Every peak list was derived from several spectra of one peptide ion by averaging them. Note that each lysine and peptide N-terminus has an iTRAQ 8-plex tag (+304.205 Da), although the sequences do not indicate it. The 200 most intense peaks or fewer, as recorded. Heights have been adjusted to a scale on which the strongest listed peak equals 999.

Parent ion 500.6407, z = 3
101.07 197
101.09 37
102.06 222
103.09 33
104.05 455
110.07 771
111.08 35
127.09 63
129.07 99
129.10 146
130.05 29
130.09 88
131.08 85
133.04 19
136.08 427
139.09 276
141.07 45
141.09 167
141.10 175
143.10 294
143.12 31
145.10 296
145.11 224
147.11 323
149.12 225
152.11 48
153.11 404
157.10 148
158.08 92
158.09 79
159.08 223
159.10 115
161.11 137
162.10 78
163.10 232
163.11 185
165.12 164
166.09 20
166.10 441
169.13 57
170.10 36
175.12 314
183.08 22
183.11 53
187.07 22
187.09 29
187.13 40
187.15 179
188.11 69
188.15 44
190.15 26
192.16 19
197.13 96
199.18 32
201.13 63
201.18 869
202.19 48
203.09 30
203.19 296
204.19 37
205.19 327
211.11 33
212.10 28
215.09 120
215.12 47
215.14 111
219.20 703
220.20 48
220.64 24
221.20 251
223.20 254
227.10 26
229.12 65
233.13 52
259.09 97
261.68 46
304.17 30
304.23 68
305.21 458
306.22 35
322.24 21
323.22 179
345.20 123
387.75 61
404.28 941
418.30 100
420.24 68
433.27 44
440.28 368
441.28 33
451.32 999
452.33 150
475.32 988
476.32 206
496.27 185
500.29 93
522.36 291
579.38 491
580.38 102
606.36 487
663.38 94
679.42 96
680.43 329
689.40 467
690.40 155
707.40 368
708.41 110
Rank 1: VAMTLTGAK
Chance of being right: 99%
Source protein: L-lactate dehydrogenase (lldD, P33232)
Order not shown by the fragments: none
Peak annotations:
  451.32 y1
  475.32 b2
  404.28 b1
  579.38 y3
  606.36 b3
  689.40 b4-H2O
  305.21 whole tag
  104.05 imm. M
  707.40 b4
  680.43 y4
  522.36 y2
  476.32 b2 iso1
  690.40 b4-H2O iso1
  452.33 y1 iso1
  708.41 b4 iso1
  580.38 y3 iso1
  679.42 a4
  261.68 y2 2+
  306.22 whole tag iso1

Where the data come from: Sample origin: Escherichia coli. Frag. method: HCD.